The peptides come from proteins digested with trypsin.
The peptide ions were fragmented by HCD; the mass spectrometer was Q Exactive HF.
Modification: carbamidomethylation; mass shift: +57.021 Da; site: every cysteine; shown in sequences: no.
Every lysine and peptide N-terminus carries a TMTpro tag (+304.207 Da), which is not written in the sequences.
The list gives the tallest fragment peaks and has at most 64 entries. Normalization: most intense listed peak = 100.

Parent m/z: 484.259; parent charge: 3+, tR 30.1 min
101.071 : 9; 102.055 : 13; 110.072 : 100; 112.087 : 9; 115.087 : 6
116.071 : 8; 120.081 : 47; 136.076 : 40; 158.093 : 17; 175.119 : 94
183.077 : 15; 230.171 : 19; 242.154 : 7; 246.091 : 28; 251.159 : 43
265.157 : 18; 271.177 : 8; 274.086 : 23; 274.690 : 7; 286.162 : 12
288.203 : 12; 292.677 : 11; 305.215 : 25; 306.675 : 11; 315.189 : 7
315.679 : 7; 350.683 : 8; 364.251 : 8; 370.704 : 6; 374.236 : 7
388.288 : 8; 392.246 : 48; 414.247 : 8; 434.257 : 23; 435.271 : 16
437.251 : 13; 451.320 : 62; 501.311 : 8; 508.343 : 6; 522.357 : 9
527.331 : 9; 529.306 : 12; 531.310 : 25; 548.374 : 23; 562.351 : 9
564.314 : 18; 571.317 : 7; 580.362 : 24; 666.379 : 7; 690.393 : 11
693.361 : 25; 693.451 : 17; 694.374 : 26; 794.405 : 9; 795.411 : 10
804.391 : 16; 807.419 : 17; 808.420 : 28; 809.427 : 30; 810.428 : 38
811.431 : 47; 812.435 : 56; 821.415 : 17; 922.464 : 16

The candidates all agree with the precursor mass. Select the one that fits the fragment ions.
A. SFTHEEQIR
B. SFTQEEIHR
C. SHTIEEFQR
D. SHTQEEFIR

Choose D, SHTQEEFIR.

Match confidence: confident, 99%
Interpreted peaks:
mz,ion
175.119,y1+
288.203,y2+
435.271,y3+
564.314,y4+
693.361,y5+
821.415,y6+
922.464,y7+
392.246,b1+
529.306,b2+
265.157,b2++
315.679,b3++
158.093,y1-NH3+
271.177,y2-NH3+
804.391,y6-NH3+
306.675,b3-H2O++
370.704,b4-H2O++
364.251,a1+
501.311,a2+
101.071,imm. Q
102.055,imm. E
110.072,imm. H
112.087,imm. R-NH3
120.081,imm. F
305.215,tag ion